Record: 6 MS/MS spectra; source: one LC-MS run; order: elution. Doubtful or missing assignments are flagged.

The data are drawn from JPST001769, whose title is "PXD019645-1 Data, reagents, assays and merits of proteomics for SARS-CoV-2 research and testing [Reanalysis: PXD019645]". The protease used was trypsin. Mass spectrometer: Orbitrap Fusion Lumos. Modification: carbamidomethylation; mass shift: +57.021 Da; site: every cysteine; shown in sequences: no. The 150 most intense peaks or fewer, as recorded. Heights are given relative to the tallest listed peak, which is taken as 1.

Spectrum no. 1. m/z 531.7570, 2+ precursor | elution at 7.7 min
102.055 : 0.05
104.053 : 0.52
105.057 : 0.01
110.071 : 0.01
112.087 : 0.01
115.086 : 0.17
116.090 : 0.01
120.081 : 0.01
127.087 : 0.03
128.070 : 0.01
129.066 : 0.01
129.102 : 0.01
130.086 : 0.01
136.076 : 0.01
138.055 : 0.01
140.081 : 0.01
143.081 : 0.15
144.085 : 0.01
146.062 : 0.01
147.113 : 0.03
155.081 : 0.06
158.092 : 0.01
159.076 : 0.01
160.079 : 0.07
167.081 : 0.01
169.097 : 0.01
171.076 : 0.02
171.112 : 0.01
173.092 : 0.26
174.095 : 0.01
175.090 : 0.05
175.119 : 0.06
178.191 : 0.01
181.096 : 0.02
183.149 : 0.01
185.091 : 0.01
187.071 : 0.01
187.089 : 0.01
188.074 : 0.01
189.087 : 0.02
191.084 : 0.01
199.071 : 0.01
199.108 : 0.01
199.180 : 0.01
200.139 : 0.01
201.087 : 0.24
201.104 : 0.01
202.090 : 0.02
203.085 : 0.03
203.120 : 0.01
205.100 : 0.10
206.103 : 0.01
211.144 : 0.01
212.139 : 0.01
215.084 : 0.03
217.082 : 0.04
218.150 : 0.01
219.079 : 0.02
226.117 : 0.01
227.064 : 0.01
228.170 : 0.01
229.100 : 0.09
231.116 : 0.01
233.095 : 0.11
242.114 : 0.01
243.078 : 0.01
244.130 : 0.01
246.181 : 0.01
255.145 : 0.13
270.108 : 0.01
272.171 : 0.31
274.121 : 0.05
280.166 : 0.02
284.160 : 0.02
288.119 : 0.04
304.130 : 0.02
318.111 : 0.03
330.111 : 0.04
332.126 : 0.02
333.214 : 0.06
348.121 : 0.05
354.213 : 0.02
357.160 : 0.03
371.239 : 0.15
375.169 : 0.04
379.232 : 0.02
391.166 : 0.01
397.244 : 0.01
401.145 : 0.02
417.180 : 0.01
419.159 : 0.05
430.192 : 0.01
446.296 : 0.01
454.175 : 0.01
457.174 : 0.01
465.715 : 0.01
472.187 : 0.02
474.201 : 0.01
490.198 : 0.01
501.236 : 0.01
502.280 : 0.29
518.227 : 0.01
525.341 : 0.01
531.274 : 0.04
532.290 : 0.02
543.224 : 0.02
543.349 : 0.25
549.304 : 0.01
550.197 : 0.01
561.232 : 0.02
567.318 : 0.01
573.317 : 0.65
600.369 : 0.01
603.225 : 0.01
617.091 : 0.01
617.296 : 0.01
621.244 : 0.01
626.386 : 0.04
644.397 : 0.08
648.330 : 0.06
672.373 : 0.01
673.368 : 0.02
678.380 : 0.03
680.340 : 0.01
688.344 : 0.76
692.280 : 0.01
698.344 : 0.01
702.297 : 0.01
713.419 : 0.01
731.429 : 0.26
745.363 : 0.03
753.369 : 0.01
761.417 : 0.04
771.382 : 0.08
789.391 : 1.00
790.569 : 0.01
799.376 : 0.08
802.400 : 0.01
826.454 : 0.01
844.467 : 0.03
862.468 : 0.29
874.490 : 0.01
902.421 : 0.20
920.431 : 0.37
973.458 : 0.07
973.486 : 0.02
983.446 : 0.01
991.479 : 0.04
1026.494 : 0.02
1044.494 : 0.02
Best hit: AAMTDAMVPR (prob. 99%)
Formula: C43H75N13O14S2
Monoisotopic mass: 1061.4998 Da
Mass error: -0.3 ppm
Backbone bonds with an ion: 8 of 9
Order not fixed by the main ion series: none
Fragment assignments: 104.053 M immonium, 105.057 M immonium iso1, 112.087 R-NH3 immonium, 115.086 a2+, 116.090 a2+ iso1, 143.081 b2+, 144.085 b2+ iso1, 158.092 y1-NH3+, 159.076 internal DA-CO, 175.090 internal AM-CO, 175.119 y1+, 187.071 internal DA, 189.087 internal TD-CO, 199.071 internal TD-H2O, 203.085 internal AM, 203.120 internal MV-CO, 205.100 internal MT-CO, 206.103 internal MT-CO iso1, 215.084 internal MT-H2O, 217.082 internal TD, 231.116 internal MV, 233.095 internal MT, 255.145 y2-NH3+, 270.108 internal TDA-H2O, 272.171 y2+, 274.121 b3+, 288.119 internal TDA, 304.130 internal AMT, 318.111 internal DAM, 330.111 internal MTD-H2O, 348.121 internal MTD, 354.213 y3-NH3+, 357.160 b4-H2O+, 371.239 y3+, 375.169 b4+, 417.180 internal DAMV, 419.159 internal AMTD, 472.187 b5-H2O+, 490.198 b5+, 502.280 y4+, 543.224 b6-H2O+, 561.232 b6+, 573.317 y5+, 688.344 y6+, 692.280 b7+, 771.382 y7-H2O+, 789.391 y7+, 902.421 y8-H2O+, 920.431 y8+, 973.458 y9-H2O+

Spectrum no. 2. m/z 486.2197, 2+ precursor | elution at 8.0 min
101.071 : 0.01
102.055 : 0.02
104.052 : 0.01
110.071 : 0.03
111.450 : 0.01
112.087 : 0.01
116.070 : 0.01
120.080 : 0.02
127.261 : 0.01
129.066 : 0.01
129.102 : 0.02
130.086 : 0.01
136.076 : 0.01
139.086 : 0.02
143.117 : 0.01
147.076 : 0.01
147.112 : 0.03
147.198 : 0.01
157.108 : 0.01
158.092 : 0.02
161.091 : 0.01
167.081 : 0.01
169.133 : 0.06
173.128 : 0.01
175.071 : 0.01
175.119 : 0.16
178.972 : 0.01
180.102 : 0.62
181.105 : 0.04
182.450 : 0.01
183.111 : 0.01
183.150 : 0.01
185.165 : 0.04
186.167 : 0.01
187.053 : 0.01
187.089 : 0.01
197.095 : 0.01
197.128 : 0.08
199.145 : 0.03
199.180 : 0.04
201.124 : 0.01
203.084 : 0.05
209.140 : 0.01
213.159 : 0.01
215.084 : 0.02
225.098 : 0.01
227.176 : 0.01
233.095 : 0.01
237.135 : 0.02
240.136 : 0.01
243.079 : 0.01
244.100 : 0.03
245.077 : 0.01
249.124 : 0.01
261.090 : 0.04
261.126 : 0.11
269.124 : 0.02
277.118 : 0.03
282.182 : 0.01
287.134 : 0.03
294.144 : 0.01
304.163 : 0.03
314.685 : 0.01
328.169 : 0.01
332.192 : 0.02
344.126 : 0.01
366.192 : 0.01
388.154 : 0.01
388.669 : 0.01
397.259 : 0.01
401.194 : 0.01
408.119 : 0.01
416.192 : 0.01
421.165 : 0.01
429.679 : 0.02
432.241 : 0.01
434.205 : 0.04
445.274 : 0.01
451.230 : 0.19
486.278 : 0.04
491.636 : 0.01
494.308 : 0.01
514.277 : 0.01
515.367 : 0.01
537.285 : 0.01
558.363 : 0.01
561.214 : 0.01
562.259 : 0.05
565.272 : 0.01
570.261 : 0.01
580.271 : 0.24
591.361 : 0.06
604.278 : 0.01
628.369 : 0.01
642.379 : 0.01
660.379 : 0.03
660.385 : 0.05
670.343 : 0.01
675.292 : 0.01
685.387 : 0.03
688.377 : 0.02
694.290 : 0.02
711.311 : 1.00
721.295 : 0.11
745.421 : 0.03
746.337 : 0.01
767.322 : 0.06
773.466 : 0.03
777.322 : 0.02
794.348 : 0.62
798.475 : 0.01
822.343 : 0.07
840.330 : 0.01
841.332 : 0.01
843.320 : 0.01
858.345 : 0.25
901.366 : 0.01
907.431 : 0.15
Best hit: IM[Oxidation]MEFER (prob. 99%)
Formula: C41H66N10O13S2
Monoisotopic mass: 970.4252 Da
Mass error: -0.4 ppm
Backbone bonds with an ion: 6 of 6
Order not fixed by the main ion series: none
Fragment assignments: 102.055 E immonium, 104.052 M immonium, 112.087 R-NH3 immonium, 120.080 F immonium, 157.108 y1-H2O+, 158.092 y1-NH3+, 175.119 y1+, 197.128 b2-CH4SO+, 233.095 internal ME-CO, 243.079 internal ME-H2O, 249.124 internal EF-CO, 261.090 internal ME, 261.126 b2+, 277.118 internal EF, 287.134 y2-NH3+, 304.163 y2+, 328.169 b3-CH4SO+, 421.165 y6-NH3++, 429.679 y6++, 434.205 y3-NH3+, 451.230 y3+, 562.259 y4-H2O+, 580.271 y4+, 604.278 b5-CH4SO+, 694.290 y5-NH3+, 711.311 y5+, 794.348 y6-CH4SO+, 840.330 y6-H2O+, 841.332 y6-H2O+ iso1, 858.345 y6+

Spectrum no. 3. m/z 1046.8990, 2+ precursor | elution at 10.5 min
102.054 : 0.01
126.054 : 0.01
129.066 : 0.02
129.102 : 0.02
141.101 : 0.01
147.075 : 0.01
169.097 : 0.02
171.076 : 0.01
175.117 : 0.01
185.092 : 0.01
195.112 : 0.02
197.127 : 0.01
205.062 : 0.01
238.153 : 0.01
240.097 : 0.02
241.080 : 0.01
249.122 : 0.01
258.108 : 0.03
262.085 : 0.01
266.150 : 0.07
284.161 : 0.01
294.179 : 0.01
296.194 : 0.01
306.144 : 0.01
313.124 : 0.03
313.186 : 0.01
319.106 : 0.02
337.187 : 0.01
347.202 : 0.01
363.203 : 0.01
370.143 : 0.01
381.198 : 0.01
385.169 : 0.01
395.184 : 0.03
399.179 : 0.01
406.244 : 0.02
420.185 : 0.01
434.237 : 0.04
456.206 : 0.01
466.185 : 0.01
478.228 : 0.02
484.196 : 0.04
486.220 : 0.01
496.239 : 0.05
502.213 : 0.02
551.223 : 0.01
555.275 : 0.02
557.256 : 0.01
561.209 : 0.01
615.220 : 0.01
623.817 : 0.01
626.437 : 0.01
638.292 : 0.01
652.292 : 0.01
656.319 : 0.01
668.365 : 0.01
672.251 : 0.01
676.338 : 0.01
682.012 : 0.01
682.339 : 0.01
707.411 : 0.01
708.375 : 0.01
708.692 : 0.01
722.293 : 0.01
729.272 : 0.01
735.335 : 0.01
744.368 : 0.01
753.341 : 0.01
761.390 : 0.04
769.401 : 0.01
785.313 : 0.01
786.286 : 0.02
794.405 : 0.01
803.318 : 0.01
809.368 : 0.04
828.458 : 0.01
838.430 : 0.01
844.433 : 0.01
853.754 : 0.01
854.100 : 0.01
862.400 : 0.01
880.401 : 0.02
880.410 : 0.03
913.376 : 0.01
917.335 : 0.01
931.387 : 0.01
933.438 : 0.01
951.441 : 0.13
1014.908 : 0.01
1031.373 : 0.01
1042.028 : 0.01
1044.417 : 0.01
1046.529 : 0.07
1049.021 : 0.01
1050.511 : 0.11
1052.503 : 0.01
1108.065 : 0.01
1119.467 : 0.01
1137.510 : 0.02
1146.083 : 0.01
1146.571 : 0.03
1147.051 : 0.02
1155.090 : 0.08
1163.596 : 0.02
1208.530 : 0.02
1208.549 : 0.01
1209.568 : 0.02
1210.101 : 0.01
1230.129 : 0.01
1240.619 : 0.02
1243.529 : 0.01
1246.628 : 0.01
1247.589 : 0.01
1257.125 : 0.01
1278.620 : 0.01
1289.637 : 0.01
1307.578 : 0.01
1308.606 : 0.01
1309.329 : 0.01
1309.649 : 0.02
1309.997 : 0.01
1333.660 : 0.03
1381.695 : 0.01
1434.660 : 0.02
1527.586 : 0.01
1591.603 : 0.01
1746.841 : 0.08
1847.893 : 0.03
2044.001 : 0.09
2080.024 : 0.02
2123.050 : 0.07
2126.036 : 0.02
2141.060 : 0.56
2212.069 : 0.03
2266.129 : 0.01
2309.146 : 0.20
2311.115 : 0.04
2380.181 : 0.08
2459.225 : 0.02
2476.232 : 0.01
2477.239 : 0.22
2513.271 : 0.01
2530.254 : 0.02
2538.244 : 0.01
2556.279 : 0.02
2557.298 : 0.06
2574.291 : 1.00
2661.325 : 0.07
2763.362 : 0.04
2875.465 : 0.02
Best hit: EEKDPGM[Oxidation]GAMGGMGGGMGGGM[Oxidation]F (prob. 45%); else EEKDPGM[Oxidation]GAMGGMGGGM[Oxidation]GGGMF (prob. 5%); else another sequence or form (prob. 50%)
The fragments leave the site open.
Fragment assignments, taking the likeliest candidate: 102.054 a1+, 241.080 b2-H2O+, 249.122 y2-CH4SO+, 306.144 y3-CH4SO+, 313.124 y2+, 370.143 y3+, 420.185 y5-CH4SO+, 484.196 b4-H2O+, 502.213 b4+, 551.223 b11-H2O++, 615.220 y6+, 672.251 y7+, 722.293 y9-CH4SO+, 729.272 y8+, 785.313 b7-H2O+, 786.286 y9+, 803.318 b7+, 913.376 b9-H2O+, 917.335 y10+, 931.387 b9+, 1031.373 y12+, 1044.417 b10-H2O+, 1527.586 y18-CH4SO+, 1591.603 y18+

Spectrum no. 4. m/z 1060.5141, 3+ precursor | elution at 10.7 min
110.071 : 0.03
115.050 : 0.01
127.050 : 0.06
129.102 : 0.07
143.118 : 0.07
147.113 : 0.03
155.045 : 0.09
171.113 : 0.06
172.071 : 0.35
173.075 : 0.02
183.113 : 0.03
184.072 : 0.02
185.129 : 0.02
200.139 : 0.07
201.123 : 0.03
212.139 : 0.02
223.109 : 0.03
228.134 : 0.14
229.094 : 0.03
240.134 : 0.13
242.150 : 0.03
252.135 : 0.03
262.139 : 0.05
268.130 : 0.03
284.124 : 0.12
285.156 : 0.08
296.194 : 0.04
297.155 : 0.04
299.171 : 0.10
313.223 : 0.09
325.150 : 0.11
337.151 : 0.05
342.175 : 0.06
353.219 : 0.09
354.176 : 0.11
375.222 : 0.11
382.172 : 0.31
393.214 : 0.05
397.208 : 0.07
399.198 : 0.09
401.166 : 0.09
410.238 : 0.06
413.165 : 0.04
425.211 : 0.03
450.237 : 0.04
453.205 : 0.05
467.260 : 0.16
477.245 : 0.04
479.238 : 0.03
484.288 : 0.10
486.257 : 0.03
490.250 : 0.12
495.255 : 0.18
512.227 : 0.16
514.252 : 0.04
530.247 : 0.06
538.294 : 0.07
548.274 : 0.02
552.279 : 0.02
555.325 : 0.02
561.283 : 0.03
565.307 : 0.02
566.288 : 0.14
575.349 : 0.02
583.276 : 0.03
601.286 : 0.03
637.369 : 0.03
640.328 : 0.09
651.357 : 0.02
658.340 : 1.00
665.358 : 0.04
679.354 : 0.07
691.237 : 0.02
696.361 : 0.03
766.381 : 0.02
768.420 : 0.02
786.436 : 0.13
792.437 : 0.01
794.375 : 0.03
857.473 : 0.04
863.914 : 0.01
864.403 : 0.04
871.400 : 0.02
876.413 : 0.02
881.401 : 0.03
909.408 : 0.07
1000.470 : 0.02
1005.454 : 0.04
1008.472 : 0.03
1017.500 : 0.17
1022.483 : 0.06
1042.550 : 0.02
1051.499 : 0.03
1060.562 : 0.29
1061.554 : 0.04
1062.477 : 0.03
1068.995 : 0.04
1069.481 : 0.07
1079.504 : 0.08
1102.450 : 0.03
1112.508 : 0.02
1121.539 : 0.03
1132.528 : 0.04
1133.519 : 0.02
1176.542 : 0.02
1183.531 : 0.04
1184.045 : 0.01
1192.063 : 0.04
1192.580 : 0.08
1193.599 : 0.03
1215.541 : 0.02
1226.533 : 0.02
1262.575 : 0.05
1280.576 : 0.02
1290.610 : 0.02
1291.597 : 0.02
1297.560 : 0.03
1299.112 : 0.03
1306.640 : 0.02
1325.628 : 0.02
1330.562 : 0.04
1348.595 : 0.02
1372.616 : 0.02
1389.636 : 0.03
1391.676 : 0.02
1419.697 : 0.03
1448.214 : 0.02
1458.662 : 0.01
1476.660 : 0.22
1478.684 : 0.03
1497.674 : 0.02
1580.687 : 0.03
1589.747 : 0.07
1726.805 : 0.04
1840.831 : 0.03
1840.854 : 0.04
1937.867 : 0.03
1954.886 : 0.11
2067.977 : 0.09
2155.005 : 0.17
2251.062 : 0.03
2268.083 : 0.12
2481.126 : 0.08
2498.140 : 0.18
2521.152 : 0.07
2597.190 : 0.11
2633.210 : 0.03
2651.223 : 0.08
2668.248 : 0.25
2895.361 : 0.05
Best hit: GNLGGIAVDDISINNHISQEDCAKPADLDK (prob. 95%)
Formula: C132H215N39O50S
Monoisotopic mass: 3178.5201 Da
Mass error: +0.1 ppm
Backbone bonds with an ion: 27 of 29
Order not fixed by the main ion series: G1-N2, Q19-E20
Fragment assignments: 110.071 H immonium, 115.050 internal GG, 129.102 y1-H2O+, 143.118 internal LG-CO, 147.113 y1+, 155.045 b2-NH3+, 171.113 internal LG, 172.071 b2+, 173.075 b2+ iso1, 183.113 internal IS-H2O, 185.129 internal IA, 200.139 internal AK, 201.123 internal IS, 228.134 internal NL, 229.094 internal NN, 242.150 internal GIA, 262.139 y2+, 268.130 b3-NH3+, 284.124 internal PAD, 285.156 b3+, 299.171 internal GGIA, 325.150 b4-NH3+, 342.175 b4+, 375.222 y3+, 382.172 b5-NH3+, 397.208 internal PADL, 399.198 b5+, 401.166 internal AVDD, 479.238 internal INNH, 490.250 y4+, 495.255 b6-NH3+, 561.283 y5+, 565.307 b7-H2O+, 566.288 b7-NH3+, 640.328 y6-H2O+, 658.340 y6+, 665.358 b8-NH3+, 768.420 y7-H2O+, 786.436 y7+, 857.473 y8+, 863.914 y15++, 1000.470 y9-NH3+, 1017.500 y9+, 1068.995 y19-H2O++, 1069.481 y19-NH3++, 1132.528 y10+, 1192.063 y21++, 1299.112 y23++, 1325.628 y24-H2O++, 1372.616 y12-NH3+, 1389.636 y12+, 1458.662 y13-H2O+, 1476.660 y13+, 1589.747 y14+, 1726.805 y15+, 1840.854 y16+, 1937.867 y17-NH3+, 1954.886 y17+, 2067.977 y18+, 2155.005 y19+, 2251.062 y20-NH3+, 2268.083 y20+, 2481.126 y22-NH3+, 2498.140 y22+, 2597.190 y23+, 2651.223 y24-NH3+, 2668.248 y24+, 2895.361 y27+

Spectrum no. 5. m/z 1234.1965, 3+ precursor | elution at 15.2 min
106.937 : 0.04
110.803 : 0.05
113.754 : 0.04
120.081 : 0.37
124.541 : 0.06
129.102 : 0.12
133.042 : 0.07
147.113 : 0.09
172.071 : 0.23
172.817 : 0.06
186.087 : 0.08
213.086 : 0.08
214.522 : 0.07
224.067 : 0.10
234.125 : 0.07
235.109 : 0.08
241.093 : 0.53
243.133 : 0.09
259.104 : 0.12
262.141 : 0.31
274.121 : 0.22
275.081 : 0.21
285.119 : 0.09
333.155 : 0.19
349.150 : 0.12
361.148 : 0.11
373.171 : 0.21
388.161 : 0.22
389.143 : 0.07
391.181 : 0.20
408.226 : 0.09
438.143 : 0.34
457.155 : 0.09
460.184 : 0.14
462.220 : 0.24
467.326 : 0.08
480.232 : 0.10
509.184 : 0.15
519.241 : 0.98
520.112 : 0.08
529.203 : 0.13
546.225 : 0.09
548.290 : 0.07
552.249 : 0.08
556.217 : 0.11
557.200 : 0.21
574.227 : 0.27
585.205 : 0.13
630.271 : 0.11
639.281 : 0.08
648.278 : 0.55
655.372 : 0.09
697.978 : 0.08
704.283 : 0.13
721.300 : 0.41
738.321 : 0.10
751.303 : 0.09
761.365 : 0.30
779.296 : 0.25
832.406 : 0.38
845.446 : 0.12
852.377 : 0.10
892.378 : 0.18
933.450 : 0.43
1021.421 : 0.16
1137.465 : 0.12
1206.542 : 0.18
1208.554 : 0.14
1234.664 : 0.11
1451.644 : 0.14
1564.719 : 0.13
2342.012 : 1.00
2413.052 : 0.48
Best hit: NGSFANFLCNYAPDEDQGHLEDSWTALEGAEDK (prob. 90%)
Formula: C159H226N42O59S
Monoisotopic mass: 3699.5696 Da
Mass error: -0.5 ppm
Backbone bonds with an ion: 14 of 32
Order not fixed by the main ion series: N1-G2, F4-F7, L8-Y11, P13-W24
Fragment assignments: 120.081 F immonium, 129.102 y1-H2O+, 133.042 C(cam) immonium, 147.113 y1+, 172.071 b2+, 186.087 internal AN, 213.086 internal PD, 235.109 internal SF, 241.093 b3-H2O+, 243.133 internal LE, 259.104 b3+, 262.141 y2+, 274.121 internal LC, 275.081 internal CN, 333.155 internal FAN, 349.150 internal NYA, 373.171 y3-H2O+, 388.161 b4-H2O+, 389.143 b4-NH3+, 391.181 y3+, 438.143 internal CNY, 457.155 internal PDED, 460.184 b5-NH3+, 462.220 y4+, 509.184 internal CNYA, 519.241 y5+, 574.227 b6-NH3+, 630.271 y6-H2O+, 648.278 y6+, 721.300 b7-NH3+, 738.321 b7+, 761.365 y7+, 832.406 y8+, 933.450 y9+, 2342.012 y21+, 2413.052 y22+

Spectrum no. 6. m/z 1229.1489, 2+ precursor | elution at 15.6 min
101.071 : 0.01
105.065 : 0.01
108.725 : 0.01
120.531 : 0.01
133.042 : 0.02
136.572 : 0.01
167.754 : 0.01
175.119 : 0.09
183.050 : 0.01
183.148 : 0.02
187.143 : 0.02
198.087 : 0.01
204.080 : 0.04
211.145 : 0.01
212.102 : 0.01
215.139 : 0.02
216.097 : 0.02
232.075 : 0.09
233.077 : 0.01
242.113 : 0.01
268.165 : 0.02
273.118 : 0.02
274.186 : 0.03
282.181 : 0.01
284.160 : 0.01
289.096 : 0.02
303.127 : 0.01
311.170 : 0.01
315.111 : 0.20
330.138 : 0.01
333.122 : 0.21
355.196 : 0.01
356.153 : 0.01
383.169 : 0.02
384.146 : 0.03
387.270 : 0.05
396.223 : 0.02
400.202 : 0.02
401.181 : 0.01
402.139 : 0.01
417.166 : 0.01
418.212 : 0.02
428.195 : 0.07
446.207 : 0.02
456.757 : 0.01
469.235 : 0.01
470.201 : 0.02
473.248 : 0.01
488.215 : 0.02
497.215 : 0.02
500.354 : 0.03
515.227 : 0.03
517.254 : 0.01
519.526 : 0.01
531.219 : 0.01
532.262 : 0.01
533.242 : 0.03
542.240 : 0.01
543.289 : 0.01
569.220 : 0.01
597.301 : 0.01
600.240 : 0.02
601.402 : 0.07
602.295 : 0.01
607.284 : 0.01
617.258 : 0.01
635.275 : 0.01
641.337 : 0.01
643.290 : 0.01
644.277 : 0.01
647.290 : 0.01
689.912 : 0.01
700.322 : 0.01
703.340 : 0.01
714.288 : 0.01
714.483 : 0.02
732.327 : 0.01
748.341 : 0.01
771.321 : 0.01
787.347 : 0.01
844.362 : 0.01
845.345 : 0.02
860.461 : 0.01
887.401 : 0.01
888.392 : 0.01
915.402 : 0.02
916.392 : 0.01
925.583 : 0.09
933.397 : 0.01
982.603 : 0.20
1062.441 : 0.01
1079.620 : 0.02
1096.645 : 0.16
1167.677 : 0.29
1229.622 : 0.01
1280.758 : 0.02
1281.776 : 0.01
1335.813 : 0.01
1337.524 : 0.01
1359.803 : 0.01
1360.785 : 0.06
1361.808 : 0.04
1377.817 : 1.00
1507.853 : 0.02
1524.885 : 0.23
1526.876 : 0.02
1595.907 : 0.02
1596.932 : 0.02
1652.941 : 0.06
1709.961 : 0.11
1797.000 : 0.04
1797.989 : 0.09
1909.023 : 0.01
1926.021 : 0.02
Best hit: CATLSQSGGAFPIANGPNLTLLVR (prob. 99%)
Formula: C107H177N31O33S
Monoisotopic mass: 2456.2846 Da
Mass error: -0.5 ppm
Backbone bonds with an ion: 21 of 23
Order not fixed by the main ion series: C1-A2, P17-N18
Fragment assignments: 101.071 Q immonium, 133.042 a1+, 175.119 y1+, 183.148 internal PI-CO, 187.143 internal TL-CO, 198.087 internal SQ-H2O, 204.080 a2+, 211.145 internal PI, 212.102 internal PN, 215.139 internal TL, 216.097 internal SQ, 232.075 b2+, 233.077 b2+ iso1, 273.118 internal QSG, 274.186 y2+, 282.181 internal PIA, 303.127 internal SQS, 315.111 b3-H2O+, 330.138 internal QSGG, 333.122 b3+, 383.169 internal NGPN, 387.270 y3+, 396.223 internal PIAN, 418.212 a4+, 428.195 b4-H2O+, 446.207 b4+, 500.354 y4+, 515.227 b5-H2O+, 533.242 b5+, 601.402 y5+, 643.290 b6-H2O+, 644.277 b6-NH3+, 714.483 y6+, 787.347 b8-H2O+, 844.362 b9-H2O+, 845.345 b9-NH3+, 915.402 b10-H2O+, 916.392 b10-NH3+, 925.583 y8+, 933.397 b10+, 982.603 y9+, 1079.620 y10-NH3+, 1096.645 y10+, 1167.677 y11+, 1280.758 y12+, 1359.803 y13-H2O+, 1360.785 y13-NH3+, 1377.817 y13+, 1507.853 y14-NH3+, 1524.885 y14+, 1595.907 y15+, 1652.941 y16+, 1709.961 y17+, 1797.000 y18+